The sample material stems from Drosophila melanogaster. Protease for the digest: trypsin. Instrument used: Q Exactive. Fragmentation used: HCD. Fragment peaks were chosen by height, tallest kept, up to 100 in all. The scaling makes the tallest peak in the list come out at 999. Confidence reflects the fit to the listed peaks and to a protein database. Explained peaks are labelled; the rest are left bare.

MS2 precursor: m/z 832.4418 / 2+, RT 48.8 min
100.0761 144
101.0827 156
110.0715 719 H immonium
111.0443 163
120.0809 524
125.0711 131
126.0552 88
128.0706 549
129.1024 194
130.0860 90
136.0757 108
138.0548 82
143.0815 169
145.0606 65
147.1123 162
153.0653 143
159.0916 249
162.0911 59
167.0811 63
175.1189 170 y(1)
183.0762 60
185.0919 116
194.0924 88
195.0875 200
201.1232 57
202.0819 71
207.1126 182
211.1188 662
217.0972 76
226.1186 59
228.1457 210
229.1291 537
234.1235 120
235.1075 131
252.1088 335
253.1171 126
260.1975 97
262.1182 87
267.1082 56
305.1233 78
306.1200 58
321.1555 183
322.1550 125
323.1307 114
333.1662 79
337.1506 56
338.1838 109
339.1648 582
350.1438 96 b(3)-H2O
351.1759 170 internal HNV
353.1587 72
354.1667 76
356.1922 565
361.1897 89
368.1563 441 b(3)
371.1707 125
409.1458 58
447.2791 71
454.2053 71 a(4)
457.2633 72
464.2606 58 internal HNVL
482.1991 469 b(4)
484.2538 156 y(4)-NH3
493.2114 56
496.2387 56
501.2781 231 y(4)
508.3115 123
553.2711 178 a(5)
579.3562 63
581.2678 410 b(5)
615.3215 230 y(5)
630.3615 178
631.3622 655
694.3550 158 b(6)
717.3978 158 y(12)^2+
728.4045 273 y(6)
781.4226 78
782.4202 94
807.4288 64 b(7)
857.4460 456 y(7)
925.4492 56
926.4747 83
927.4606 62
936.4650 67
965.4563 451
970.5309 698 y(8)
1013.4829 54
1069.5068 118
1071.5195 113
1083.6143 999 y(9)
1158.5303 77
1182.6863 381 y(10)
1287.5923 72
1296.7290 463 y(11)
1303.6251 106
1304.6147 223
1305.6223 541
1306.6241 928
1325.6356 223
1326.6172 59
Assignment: TEHNVLIEINPQTR
Confidence in the match: 99%
Modifications: none
Molecular formula: C71H118N22O24
Calculated monoisotopic mass: 1662.8689 Da
Explained intensity: 34%
Bond coverage: 10 of 13
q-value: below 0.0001
Order not shown by the fragments: T1-E2, P11-T13